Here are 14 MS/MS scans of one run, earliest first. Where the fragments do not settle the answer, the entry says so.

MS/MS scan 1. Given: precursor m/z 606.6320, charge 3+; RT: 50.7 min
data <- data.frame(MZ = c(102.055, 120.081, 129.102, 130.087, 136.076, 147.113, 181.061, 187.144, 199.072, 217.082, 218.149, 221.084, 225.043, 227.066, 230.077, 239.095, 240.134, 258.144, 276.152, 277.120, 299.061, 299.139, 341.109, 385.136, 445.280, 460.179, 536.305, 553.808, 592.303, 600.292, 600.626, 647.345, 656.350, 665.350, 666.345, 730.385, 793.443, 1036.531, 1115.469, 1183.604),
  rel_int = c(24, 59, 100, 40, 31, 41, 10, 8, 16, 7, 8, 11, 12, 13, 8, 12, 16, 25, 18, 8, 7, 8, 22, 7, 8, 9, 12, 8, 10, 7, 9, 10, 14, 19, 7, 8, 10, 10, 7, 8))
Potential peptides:
#1 EDNFKFNEKEFIEK picked at isotope +1 (confidence 0.99)
Annotation: y1-H2O = 129.102 | immonium F = 120.081 | y1 = 147.113 | y1-NH3 = 130.087 | y2-H2O = 258.144 | a1 = 102.055 | b3-H2O = 341.109 | y5 = 665.350 | y2 = 276.152 | y10++ = 656.350 | b2-H2O = 227.066 | y4 = 536.305 | y8 = 1036.531 | y9++ = 592.303 | y6 = 793.443 | y5-H2O = 647.345 | precursor-NH3+++ = 600.626 | internal EF = 277.120 | y9 = 1183.604 | internal DN = 230.077 | precursor-H2O+++ = 600.292 | a2 = 217.082

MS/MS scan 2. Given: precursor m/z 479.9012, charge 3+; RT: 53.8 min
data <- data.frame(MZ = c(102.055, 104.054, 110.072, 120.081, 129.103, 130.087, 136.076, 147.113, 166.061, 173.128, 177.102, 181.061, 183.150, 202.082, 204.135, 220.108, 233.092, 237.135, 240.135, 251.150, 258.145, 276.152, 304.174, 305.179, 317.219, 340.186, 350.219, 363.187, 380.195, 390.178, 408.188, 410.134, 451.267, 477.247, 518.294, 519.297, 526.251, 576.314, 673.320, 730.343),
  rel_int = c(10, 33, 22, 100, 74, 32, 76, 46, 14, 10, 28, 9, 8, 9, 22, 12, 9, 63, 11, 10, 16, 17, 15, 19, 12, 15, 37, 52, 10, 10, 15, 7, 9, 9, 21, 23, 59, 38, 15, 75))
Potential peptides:
#1 VHIEPMGFYSEK picked at isotope +1 (confidence 0.99)
Annotation: immonium F = 120.081 | immonium Y = 136.076 | y6 = 730.343 | y1-H2O = 129.103 | b2 = 237.135 | y4 = 526.251 | y3 = 363.187 | y1 = 147.113 | b5 = 576.314 | b3 = 350.219 | immonium M = 104.054 | y1-NH3 = 130.087 | immonium H = 110.072 | y2 = 276.152 | y2-H2O = 258.145 | y5 = 673.320 | internal IEP = 340.186 | b4++ = 240.135 | immonium E = 102.055 | internal HI = 251.150 | internal HIE = 380.195 | internal HIEP = 477.247

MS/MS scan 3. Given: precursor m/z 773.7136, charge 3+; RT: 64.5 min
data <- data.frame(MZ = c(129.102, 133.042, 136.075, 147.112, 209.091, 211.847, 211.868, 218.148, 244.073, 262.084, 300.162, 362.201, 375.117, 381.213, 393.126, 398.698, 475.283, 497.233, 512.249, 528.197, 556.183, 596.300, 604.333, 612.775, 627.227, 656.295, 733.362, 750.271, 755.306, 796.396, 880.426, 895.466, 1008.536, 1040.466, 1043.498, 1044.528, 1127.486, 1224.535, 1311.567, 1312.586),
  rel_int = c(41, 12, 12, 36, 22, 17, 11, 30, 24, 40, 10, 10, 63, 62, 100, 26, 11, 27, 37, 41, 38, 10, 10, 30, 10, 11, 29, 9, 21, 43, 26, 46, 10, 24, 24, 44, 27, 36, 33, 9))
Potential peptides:
#1 [+57.0215]-NKPVGQDVISPSC[+57.0215]FEEIQSK (confidence 0.55)
#2 NK[+57.0215]PVGQDVISPSC[+57.0215]FEEIQSK (confidence 0.20)
#3 something else (confidence 0.25)
Annotation for the leading candidate: b8 = 895.466 | b7 = 796.396 | y1-H2O = 129.102 | y10 = 1224.535 | y1 = 147.112 | y11 = 1311.567 | y10++ = 612.775 | y6 = 733.362 | y9 = 1127.486 | internal PVGQD = 497.233 | b7++ = 398.698 | y7 = 880.426 | y8 = 1040.466 | b18++ = 1043.498 | immonium C(cam) = 133.042 | y4 = 475.283 | y11++ = 656.295 | b9 = 1008.536 | internal PVGQDV = 596.300 | b2 = 300.162 | y3 = 362.201 | y5 = 604.333 | internal PSC[+57.0215]FEE = 750.271

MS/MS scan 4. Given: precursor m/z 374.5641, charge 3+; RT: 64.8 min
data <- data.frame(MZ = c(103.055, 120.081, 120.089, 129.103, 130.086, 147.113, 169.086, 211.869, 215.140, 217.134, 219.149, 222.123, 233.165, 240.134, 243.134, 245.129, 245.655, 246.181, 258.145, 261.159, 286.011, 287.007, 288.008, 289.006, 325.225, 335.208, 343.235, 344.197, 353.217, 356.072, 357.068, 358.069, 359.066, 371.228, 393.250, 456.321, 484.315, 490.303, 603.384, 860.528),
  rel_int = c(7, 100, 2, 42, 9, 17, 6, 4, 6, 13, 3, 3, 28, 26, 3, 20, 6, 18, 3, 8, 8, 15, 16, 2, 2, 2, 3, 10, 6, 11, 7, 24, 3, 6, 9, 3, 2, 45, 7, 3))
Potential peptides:
#1 FIEKIPFVK picked at isotope +1 (confidence 0.99)
Annotation: immonium F = 120.081 | y4 = 490.303 | y1-H2O = 129.103 | a2 = 233.165 | internal EK-H2O = 240.134 | internal PF = 245.129 | y2 = 246.181 | y1 = 147.113 | internal PF-CO = 217.134 | internal PFV = 344.197 | y1-NH3 = 130.086 | y3 = 393.250 | b2 = 261.159 | y5 = 603.384 | internal IE-CO = 215.140 | internal IEK-H2O = 353.217 | internal IEK = 371.228 | y4++ = 245.655 | internal EK = 258.145 | y7 = 860.528 | internal IE = 243.134 | internal IEKI = 484.315

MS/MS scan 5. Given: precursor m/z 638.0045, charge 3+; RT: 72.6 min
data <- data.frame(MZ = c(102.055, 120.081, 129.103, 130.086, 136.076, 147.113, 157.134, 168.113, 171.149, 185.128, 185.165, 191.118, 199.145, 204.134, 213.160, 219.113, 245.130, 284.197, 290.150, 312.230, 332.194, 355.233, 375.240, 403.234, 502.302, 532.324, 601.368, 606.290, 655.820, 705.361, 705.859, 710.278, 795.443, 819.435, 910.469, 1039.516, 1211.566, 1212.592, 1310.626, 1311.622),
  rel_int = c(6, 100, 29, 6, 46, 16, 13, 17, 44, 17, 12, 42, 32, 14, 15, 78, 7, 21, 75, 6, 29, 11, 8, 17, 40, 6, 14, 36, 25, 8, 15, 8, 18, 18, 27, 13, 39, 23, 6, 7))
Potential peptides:
#1 FAALVVVGDEN[+0.9840]GHVGIGAGK picked at isotope +1 (confidence 0.90)
Annotation: immonium F = 120.081 | b2 = 219.113 | b3 = 290.150 | internal VV-CO = 171.149 | a2 = 191.118 | b5 = 502.302 | y13 = 1211.566 | y13++ = 606.290 | internal VV = 199.145 | y1-H2O = 129.103 | y4 = 332.194 | y10 = 910.469 | b13++ = 655.820 | internal ALV = 284.197 | y9 = 795.443 | b4 = 403.234 | internal AL = 185.128 | y1 = 147.113 | b14++ M+1 = 705.859 | internal LV = 213.160 | b6 = 601.368 | y2 = 204.134 | y11 = 1039.516 | internal AL-CO = 157.134 | internal LV-CO = 185.165 | internal AALV = 355.233 | a4 = 375.240 | b14++ = 705.361 | b13 M+1 = 1311.622 | b13 = 1310.626 | internal LVV = 312.230 | y1-NH3 = 130.086 | immonium E = 102.055

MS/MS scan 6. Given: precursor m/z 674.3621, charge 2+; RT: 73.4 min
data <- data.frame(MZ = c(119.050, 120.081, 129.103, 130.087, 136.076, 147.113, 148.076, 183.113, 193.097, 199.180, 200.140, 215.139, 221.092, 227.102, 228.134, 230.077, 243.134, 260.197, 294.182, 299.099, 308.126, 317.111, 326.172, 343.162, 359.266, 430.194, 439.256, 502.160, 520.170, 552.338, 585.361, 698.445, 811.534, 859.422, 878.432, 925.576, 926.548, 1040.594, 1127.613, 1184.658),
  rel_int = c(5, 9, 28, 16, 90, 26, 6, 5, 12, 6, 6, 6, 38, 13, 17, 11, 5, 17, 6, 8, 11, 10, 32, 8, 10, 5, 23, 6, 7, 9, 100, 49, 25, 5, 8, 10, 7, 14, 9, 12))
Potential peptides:
#1 YGSN[+0.9840]NILPEVIK (confidence 0.65)
#2 YGSNN[+0.9840]ILPEVIK (confidence 0.30)
Annotation for the leading candidate: y5 = 585.361 | immonium Y = 136.076 | y6 = 698.445 | b2 = 221.092 | internal PEV = 326.172 | y1-H2O = 129.103 | y1 = 147.113 | y7 = 811.534 | internal LPEV = 439.256 | internal NI = 228.134 | y2 = 260.197 | y1-NH3 = 130.087 | y9 = 1040.594 | internal PE = 227.102 | a2 = 193.097 | y11 = 1184.658 | internal N[+0.9840]N = 230.077 | b3 = 308.126 | y3 = 359.266 | y8 = 925.576 | internal SN[+0.9840]N = 317.111 | internal SN[+0.9840]N-H2O = 299.099 | internal N[+0.9840]NI = 343.162 | b5-NH3 = 520.170 | internal NI-CO = 200.140 | internal SN[+0.9840]NI = 430.194

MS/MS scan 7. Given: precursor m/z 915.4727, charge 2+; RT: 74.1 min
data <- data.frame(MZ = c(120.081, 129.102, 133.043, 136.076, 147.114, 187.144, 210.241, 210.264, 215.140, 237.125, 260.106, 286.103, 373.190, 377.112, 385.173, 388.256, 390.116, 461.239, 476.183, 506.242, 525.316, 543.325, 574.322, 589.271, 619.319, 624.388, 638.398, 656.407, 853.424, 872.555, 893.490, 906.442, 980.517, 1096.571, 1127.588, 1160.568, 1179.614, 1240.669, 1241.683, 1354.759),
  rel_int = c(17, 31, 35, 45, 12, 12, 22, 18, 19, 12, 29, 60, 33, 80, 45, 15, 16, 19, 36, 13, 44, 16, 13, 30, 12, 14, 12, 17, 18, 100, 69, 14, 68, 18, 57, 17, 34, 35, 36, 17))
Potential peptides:
#1 SEC[+57.0215]VLLFSPGDVHIQK picked at isotope +1 (confidence 0.99)
Annotation: b3 = 377.112 | y8 = 893.490 | y9 = 980.517 | y10 = 1127.588 | y4 = 525.316 | b4 = 476.183 | y11 M+1 = 1241.683 | y11 = 1240.669 | immonium C(cam) = 133.043 | internal C[+57.0215]VL = 373.190 | y1-H2O = 129.102 | b5 = 589.271 | internal C[+57.0215]V = 260.106 | immonium F = 120.081 | y3 = 388.256 | y5 = 624.388 | precursor-NH3++ = 906.442 | internal PGDVHI = 619.319 | y1 = 147.114

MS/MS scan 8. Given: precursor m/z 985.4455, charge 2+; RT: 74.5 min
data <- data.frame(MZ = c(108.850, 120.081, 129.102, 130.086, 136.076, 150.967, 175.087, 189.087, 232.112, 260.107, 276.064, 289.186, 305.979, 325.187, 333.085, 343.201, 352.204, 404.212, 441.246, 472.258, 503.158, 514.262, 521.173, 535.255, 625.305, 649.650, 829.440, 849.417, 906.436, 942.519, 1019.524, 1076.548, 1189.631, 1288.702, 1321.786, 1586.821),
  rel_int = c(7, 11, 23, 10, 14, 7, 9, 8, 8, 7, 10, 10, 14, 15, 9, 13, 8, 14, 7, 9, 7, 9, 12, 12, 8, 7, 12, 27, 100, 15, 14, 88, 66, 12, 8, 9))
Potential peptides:
#1 STGC[+57.0215]DC[+57.0215]VLGLGGGSIMDAAK picked at isotope +1 (confidence 0.99)
Annotation: y10 = 906.436 | y12 = 1076.548 | y13 = 1189.631 | y9 = 849.417 | y1-H2O = 129.102 | y11 = 1019.524 | y4 = 404.212 | y5 = 535.255 | b5 = 521.173 | y14 = 1288.702 | internal C[+57.0215]D = 276.064 | y1-NH3 = 130.086 | y3 = 289.186 | internal GC[+57.0215]D = 333.085 | internal C[+57.0215]V-CO = 232.112 | b2 = 189.087 | b5-H2O = 503.158 | internal C[+57.0215]V = 260.107

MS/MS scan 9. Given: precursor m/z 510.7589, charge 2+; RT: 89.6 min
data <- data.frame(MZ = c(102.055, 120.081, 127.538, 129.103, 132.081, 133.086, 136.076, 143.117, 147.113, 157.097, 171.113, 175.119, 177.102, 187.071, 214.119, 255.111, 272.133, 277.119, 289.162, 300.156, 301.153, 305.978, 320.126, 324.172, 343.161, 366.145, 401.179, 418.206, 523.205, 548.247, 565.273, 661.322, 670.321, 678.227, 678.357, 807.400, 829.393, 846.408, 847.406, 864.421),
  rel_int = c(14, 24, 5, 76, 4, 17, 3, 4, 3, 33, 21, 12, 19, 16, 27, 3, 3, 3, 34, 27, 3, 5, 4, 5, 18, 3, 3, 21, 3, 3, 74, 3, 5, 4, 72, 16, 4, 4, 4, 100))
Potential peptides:
#1 [+43.0058]-LGELFENR (confidence 0.90)
Annotation: y7 = 864.421 | a1 = 129.103 | y4 = 565.273 | y5 = 678.357 | y2 = 289.162 | b1 = 157.097 | internal GEL = 300.156 | b2 = 214.119 | immonium F = 120.081 | y3 = 418.206 | b3 = 343.161 | internal GE = 187.071 | y6 = 807.400 | immonium E = 102.055 | y1 = 175.119 | y3-NH3 = 401.179 | y4-NH3 = 548.247 | y2-NH3 = 272.133 | internal FE = 277.119

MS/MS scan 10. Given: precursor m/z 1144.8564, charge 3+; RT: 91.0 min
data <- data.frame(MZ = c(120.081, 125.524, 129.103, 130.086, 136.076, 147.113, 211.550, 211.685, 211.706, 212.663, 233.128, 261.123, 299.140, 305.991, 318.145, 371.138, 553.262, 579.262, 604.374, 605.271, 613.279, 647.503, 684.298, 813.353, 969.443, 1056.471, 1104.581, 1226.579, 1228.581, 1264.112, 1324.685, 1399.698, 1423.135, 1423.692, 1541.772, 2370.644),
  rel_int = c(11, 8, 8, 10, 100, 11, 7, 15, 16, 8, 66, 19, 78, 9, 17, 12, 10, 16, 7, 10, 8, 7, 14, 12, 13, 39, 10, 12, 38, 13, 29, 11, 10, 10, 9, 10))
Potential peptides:
#1 YYPYGNFAPYVLGHTSSDATGISGVEMQYDK picked at isotope +2 (confidence 0.50)
#2 YYPYGN[+0.9840]FAPYVLGHTSSDATGISGVEMQYDK picked at isotope +1 (confidence 0.10)
#3 something else (confidence 0.40)
Annotation for the leading candidate: immonium Y = 136.076 | a2 = 299.140 | internal YP-CO = 233.128 | y9 = 1056.471 | internal YP = 261.123 | internal PYG = 318.145 | internal PYGNF = 579.262 | y5 = 684.298 | y8 = 969.443 | y6 = 813.353 | y11 = 1226.579 | y1 = 147.113 | immonium F = 120.081 | y11-NH3++ = 605.271 | y4 = 553.262 | y1-NH3 = 130.086 | y1-H2O = 129.103

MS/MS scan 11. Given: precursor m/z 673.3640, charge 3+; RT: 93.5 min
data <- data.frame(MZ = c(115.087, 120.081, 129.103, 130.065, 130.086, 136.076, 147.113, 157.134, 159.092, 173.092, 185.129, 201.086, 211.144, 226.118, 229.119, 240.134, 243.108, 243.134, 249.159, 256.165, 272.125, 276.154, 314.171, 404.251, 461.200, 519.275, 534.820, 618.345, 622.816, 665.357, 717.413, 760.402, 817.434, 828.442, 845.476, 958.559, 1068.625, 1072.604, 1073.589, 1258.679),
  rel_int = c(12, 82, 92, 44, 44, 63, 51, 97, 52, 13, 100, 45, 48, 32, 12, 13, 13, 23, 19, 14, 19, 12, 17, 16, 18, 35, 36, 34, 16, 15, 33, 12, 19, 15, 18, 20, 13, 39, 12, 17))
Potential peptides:
#1 LAAELFNWNLQVVDKEK picked at isotope +1 (confidence 0.99)
Annotation: b2 = 185.129 | a2 = 157.134 | y1-H2O = 129.103 | immonium F = 120.081 | immonium W = 159.092 | y1 = 147.113 | internal AE = 201.086 | y1-NH3 = 130.086 | y9 = 1072.604 | y4 = 519.275 | y5 = 618.345 | y6 = 717.413 | internal EL = 243.134 | y8 = 958.559 | internal AAE = 272.125 | y7 = 845.476 | internal AEL = 314.171 | y10 = 1258.679 | y3 = 404.251 | y7-NH3 = 828.442 | b3 = 256.165 | internal AE-CO = 173.092 | y12++ = 760.402 | y2 = 276.154

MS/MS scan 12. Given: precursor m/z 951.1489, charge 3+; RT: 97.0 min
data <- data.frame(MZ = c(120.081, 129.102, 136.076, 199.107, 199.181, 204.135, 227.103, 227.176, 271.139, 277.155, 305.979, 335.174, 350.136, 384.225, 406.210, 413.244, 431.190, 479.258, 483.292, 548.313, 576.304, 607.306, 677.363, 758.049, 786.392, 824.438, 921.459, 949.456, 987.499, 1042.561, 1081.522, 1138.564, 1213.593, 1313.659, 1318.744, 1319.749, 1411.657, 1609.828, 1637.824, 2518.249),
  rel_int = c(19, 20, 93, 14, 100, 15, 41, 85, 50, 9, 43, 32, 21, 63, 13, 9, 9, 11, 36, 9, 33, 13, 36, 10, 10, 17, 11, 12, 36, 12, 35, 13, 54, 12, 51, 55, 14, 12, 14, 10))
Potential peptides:
#1 ILYADIPQRFEAGYPEYFGTLAMGK picked at isotope +1 (confidence 0.90)
Annotation: a2 = 199.181 | immonium Y = 136.076 | b2 = 227.176 | y11 = 1213.593 | internal PE = 227.103 | y9 = 987.499 | y7 = 677.363 | y19++ = 1081.522 | b5 = 576.304 | y3 = 335.174 | internal YAD = 350.136 | y1-H2O = 129.102 | immonium F = 120.081 | y8 = 824.438 | y2 = 204.135 | b14 = 1637.824 | internal PE-CO = 199.107 | y11++ = 607.306 | y4 = 406.210 | internal LY = 277.155

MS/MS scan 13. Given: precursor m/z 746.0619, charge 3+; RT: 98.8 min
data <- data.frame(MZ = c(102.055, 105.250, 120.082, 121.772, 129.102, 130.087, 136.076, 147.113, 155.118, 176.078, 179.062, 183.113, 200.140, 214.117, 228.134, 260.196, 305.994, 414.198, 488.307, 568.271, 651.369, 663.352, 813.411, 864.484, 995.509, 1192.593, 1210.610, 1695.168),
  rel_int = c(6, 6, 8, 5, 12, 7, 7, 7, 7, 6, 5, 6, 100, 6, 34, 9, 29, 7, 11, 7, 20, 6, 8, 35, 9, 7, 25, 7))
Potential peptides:
#1 NIEGVQTALVNTMNVYDILK picked at isotope +1 (confidence 0.99)
Annotation: a2 = 200.140 | y7 = 864.484 | b2 = 228.134 | y10 = 1210.610 | y5 = 651.369 | y1-H2O = 129.102 | y4 = 488.307 | y2 = 260.196 | y8 = 995.509 | b8 = 813.411 | y1 = 147.113 | b4 = 414.198 | y10-H2O = 1192.593 | immonium Y = 136.076 | y1-NH3 = 130.087 | immonium E = 102.055 | internal VN = 214.117

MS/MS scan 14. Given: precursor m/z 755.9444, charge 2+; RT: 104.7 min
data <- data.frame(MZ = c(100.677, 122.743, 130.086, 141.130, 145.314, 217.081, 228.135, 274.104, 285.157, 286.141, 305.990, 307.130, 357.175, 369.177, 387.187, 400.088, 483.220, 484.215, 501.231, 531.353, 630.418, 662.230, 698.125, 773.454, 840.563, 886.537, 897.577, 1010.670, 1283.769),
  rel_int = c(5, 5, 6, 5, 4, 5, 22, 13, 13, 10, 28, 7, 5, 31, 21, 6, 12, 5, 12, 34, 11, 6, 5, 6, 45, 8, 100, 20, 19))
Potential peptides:
#1 [+43.0058]-AIGDTLGPLVGTILK (confidence 0.80)
#2 something else (confidence 0.20)
Annotation: y9 = 897.577 | y8 = 840.563 | y5 = 531.353 | b2 = 228.135 | internal IGDT = 387.187 | y10 = 1010.670 | y13 = 1283.769 | b3 = 285.157 | internal GDT = 274.104 | b5-H2O = 483.220 | b5 = 501.231 | y6 = 630.418 | internal IGD = 286.141 | y1-NH3 = 130.086 | internal DT = 217.081

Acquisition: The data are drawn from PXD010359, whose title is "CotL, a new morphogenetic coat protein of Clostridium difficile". The biological material was derived from Clostridioides difficile 630. Conditions of this sample: strain: 630; material: spores; extract: total spore proteins, urea 8 M. Protease used: trypsin. Recorded with HCD fragmentation (instrument: Q Exactive HF).